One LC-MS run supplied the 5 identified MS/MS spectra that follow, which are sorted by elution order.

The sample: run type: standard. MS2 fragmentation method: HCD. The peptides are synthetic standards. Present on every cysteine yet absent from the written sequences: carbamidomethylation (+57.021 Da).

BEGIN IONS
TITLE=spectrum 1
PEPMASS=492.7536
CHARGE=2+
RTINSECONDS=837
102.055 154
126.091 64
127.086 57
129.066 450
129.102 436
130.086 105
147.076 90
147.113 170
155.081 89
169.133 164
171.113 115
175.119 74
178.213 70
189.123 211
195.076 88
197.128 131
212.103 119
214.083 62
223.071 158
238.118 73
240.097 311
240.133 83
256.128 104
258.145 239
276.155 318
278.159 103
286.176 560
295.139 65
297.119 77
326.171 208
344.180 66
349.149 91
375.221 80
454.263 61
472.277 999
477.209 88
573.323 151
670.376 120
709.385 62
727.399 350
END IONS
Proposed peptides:
  EQGPTPVEK [near certain, 99%]
Share of listed intensity explained: 65%; Cleavages seen: 7 of 8
Ion assignments: [(102.055, "a1+"), (127.086, "int(GP-CO)"), (129.102, "y1-H2O+"), (130.086, "y1-NH3+"), (147.113, "y1+"), (155.081, "int(GP)"), (169.133, "int(PV-CO)"), (197.128, "int(PV)"), (238.118, "int(GPT-H2O)"), (240.097, "b2-H2O+"), (256.128, "int(GPT)"), (258.145, "y2-H2O+"), (276.155, "y2+"), (278.159, "y5-H2O++"), (297.119, "b3-H2O+"), (326.171, "int(PVE)"), (375.221, "y3+"), (454.263, "y4-H2O+"), (472.277, "y4+"), (573.323, "y5+"), (670.376, "y6+"), (709.385, "y7-H2O+"), (727.399, "y7+")]

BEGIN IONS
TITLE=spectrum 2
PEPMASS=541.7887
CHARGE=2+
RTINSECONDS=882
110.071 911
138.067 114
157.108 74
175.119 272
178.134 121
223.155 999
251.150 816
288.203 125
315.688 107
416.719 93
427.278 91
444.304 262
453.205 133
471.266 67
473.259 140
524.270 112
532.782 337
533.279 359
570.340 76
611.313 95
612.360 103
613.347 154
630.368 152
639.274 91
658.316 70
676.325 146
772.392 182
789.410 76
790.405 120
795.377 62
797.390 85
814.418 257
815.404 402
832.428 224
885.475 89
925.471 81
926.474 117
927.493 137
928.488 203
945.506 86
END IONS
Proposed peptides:
  HLSDADRLR [near certain, 99%]
Share of listed intensity explained: 81%; Cleavages seen: 6 of 8
Ion assignments: [(110.071, "imm H"), (157.108, "y1-H2O+"), (175.119, "y1+"), (223.155, "a2+"), (251.150, "b2+"), (288.203, "y2+"), (315.688, "y5++"), (416.719, "y7++"), (427.278, "y3-NH3+"), (444.304, "y3+"), (453.205, "b4+"), (473.259, "y8++"), (532.782, "p-H2O++"), (533.279, "p-NH3++"), (612.360, "y5-H2O+"), (613.347, "y5-NH3+"), (630.368, "y5+"), (639.274, "b6+"), (795.377, "b7+"), (814.418, "y7-H2O+"), (815.404, "y7-NH3+"), (832.428, "y7+"), (927.493, "y8-H2O+"), (928.488, "y8-NH3+"), (945.506, "y8+")]

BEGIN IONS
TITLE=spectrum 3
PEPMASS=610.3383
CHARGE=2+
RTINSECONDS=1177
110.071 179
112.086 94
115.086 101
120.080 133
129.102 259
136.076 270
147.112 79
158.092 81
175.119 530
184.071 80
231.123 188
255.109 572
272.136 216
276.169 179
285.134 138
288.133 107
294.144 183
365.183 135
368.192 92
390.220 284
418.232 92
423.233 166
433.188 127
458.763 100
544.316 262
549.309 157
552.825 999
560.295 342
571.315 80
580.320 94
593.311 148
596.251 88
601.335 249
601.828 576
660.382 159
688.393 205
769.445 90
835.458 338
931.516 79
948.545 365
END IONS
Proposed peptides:
  DRIFKHFTR [near certain, 99%]
Share of listed intensity explained: 73%; Cleavages seen: 8 of 8
Ion assignments: [(110.071, "imm H"), (112.086, "imm R-NH3"), (120.080, "imm F"), (158.092, "y1-NH3+"), (175.119, "y1+"), (255.109, "b2-NH3+"), (272.136, "b2+"), (276.169, "y2+"), (285.134, "int(HF)"), (368.192, "b3-NH3+"), (390.220, "b6-H2O++"), (418.232, "y6++"), (423.233, "y3+"), (544.316, "y8-NH3++"), (552.825, "y8++"), (560.295, "y4+"), (601.335, "p-H2O++"), (601.828, "p-NH3++"), (660.382, "b5+"), (688.393, "y5+"), (835.458, "y6+"), (931.516, "y7-NH3+"), (948.545, "y7+")]

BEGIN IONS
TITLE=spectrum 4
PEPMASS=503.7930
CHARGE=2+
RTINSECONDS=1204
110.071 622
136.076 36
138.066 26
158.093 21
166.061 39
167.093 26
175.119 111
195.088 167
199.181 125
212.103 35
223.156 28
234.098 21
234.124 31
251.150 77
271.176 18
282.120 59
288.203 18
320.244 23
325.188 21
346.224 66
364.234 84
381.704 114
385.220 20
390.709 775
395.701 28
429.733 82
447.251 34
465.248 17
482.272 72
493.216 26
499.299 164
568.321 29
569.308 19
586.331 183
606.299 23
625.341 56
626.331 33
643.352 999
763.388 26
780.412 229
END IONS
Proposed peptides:
  LLHGSPNLR [near certain, 99%]
Share of listed intensity explained: 92%; Cleavages seen: 7 of 8
Ion assignments: [(110.071, "imm H"), (158.093, "y1-NH3+"), (167.093, "int(HG-CO)"), (175.119, "y1+"), (195.088, "int(HG)"), (199.181, "a2+"), (212.103, "int(PN)"), (223.156, "int(LH-CO)"), (251.150, "int(LH)"), (271.176, "y2-NH3+"), (282.120, "int(HGS)"), (288.203, "y2+"), (325.188, "int(PNL)"), (346.224, "b3-H2O+"), (364.234, "b3+"), (381.704, "y7-H2O++"), (385.220, "y3-NH3+"), (390.709, "y7++"), (447.251, "y8++"), (482.272, "y4-NH3+"), (499.299, "y4+"), (568.321, "y5-H2O+"), (569.308, "y5-NH3+"), (586.331, "y5+"), (625.341, "y6-H2O+"), (626.331, "y6-NH3+"), (643.352, "y6+"), (763.388, "y7-NH3+"), (780.412, "y7+")]

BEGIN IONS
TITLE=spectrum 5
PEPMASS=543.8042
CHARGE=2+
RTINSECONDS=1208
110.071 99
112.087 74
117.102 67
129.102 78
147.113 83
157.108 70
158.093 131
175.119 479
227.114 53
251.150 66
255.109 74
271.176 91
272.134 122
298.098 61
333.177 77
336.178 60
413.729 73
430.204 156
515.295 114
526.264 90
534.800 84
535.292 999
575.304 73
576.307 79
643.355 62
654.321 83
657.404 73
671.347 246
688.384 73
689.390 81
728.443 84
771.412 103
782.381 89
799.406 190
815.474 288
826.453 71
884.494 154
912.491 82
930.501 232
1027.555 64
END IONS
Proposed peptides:
  RDSALQQLR [near certain, 99%]
Share of listed intensity explained: 77%; Cleavages seen: 7 of 8
Ion assignments: [(112.087, "imm R-NH3"), (157.108, "y1-H2O+"), (158.093, "y1-NH3+"), (175.119, "y1+"), (255.109, "b2-NH3+"), (271.176, "y2-NH3+"), (272.134, "b2+"), (336.178, "b6++"), (430.204, "b4+"), (526.264, "b5-NH3+"), (534.800, "p-H2O++"), (535.292, "p-NH3++"), (643.355, "a6+"), (654.321, "b6-NH3+"), (657.404, "y5+"), (671.347, "b6+"), (728.443, "y6+"), (771.412, "a7+"), (782.381, "b7-NH3+"), (799.406, "b7+"), (815.474, "y7+"), (884.494, "a8+"), (912.491, "b8+"), (930.501, "y8+")]